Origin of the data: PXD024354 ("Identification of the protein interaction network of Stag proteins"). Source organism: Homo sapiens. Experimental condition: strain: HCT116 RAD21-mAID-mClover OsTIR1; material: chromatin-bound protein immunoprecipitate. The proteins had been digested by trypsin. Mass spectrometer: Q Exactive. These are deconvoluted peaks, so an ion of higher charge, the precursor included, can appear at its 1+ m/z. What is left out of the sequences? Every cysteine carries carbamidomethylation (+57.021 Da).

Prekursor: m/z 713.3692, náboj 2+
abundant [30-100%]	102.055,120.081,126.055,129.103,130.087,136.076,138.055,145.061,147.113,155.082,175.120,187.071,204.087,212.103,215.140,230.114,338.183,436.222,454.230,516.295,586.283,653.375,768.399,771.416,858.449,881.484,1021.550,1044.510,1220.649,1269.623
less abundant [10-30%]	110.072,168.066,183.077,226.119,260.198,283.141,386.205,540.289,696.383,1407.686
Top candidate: SGEGTLLDLHQQK 0.99
Mods: none | Molecular formula: C60H100N18O22 | Calculated mass: 1424.7260 Da | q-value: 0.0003 | Organism: Homo sapiens | Neutral mass: 1424.724 Da
Assigned peaks:
- Imm-E, 102.055
- Imm-H, 110.072
- y1-18, 129.103
- y1-17, 130.087
- b2, 145.061
- y1, 147.113
- y3-17, 386.205
- y4, 540.289
- y5, 653.375
- y6, 768.399
- y7, 881.484